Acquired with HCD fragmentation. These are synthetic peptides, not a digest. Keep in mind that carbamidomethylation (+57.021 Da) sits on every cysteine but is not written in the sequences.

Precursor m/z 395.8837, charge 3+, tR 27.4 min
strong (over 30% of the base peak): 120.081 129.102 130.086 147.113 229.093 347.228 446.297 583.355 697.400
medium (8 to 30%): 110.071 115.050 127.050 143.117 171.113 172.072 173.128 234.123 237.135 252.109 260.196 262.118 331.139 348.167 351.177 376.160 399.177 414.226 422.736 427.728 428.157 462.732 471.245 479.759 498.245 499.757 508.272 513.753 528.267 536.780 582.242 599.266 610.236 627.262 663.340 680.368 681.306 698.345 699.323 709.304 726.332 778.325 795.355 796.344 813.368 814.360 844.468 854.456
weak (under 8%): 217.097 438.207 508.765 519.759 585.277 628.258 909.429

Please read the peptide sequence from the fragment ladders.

Charge 3+ and m/z 395.8837 put the neutral mass of the precursor at 1184.629 Da.

y series from the C-terminal end, starting value H2O + H+ (19.018):
y1 147.113: +128.095 = K
y2 260.196: +113.083 = L/I
y3 347.228: +87.032 = S
y4 446.297: +99.069 = V
y5 583.355: +137.058 = H
y6 697.400: +114.045 = N
y7 844.468: +147.068 = F
Delta (MH+ - last y): 341.17 = a stretch that the mass alone does not identify

Result: <341.17>FNHVSLK, incomplete where a mass is shown. Each L may be isoleucine.

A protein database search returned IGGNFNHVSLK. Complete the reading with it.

IGGN weighs 341.170, for the gap of 341.17.
The peptide's calculated mass is 1184.630 Da.

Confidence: 99%
Assigned peaks: 147.11 = y1 +K; 260.20 = y2 +L; 347.23 = y3 +S; 446.30 = y4 +V; 583.36 = y5 +H; 697.40 = y6 +N; 844.47 = y7 +F; 422.74 = y7²⁺; 479.76 = y8²⁺ +N; 508.27 = y9²⁺ +G; 536.78 = y10²⁺ +G; 171.11 = b2 +IG; 129.10 = y1-H2O; 130.09 = y1-NH3; 680.37 = y6-NH3; 414.23 = y7-NH3²⁺; 471.25 = y8-NH3²⁺; 499.76 = y9-NH3²⁺; 528.27 = y10-NH3²⁺; 585.28 = b6-H2O; 909.43 = b9-NH3; 143.12 = a2; 115.05 = internal GG; 172.07 = internal GN; 229.09 = internal GGN; 234.12 = internal NF-CO; 237.14 = internal HV; 252.11 = internal NH; 262.12 = internal NF; 351.18 = internal NHV; 376.16 = internal NFN; 399.18 = internal FNH; 438.21 = internal NHVS; 498.25 = internal FNHV; 110.07 = immonium H; 120.08 = immonium F